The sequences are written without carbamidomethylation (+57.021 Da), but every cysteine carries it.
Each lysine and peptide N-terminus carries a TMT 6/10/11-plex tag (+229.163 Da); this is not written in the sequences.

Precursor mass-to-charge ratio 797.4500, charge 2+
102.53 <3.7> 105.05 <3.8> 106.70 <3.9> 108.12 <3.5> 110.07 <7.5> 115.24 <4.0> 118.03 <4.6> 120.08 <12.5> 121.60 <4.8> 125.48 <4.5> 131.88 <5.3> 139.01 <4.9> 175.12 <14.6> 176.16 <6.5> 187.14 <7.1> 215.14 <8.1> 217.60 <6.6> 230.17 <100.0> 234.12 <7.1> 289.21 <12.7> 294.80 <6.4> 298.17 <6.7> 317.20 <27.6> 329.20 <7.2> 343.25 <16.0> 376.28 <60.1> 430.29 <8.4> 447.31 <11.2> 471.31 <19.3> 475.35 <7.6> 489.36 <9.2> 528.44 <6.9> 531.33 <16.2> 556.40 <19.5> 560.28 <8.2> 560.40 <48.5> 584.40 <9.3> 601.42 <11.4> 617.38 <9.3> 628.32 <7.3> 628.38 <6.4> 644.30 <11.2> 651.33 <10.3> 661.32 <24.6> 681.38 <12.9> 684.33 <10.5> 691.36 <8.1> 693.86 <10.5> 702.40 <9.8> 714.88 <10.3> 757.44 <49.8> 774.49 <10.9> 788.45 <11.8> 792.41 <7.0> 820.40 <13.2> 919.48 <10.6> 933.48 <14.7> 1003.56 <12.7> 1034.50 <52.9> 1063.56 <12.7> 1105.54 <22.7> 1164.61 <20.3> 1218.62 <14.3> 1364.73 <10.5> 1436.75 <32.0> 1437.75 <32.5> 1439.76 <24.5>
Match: SLTCEVDALK
Estimated confidence: confident
Could also be: nothing close
Modifications: only the fixed ones
Monoisotopic mass: 1592.8849 Da
Error: +0.3 ppm
Intensity explained: 45%
Backbone bonds with an ion: 9 of 9
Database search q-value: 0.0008
Source protein: Vimentin (VIM, A0ABI7YXG4)
Residues: 325-334
Protein's organism: Felis catus
Precursor neutral mass: 1592.885 Da
Specificity: one end was not made by the enzyme
Matched peaks: {"230.17": "whole tag", "376.28": "y1", "1034.50": "b7", "560.40": "y3", "317.20": "b1", "1105.54": "b8", "1164.61": "y8", "531.33": "b3", "1218.62": "b9", "820.40": "b5", "1063.56": "y7", "289.21": "a1", "774.49": "y5", "919.48": "b6", "489.36": "y2", "430.29": "b2", "691.36": "b4", "792.41": "a5"}

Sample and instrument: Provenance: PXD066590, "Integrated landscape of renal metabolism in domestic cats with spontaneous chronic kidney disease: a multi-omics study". The material is from Felis catus. Experimental condition: material: kidney cortex. The proteins underwent trypsin digestion. Instrument | Orbitrap Fusion Lumos.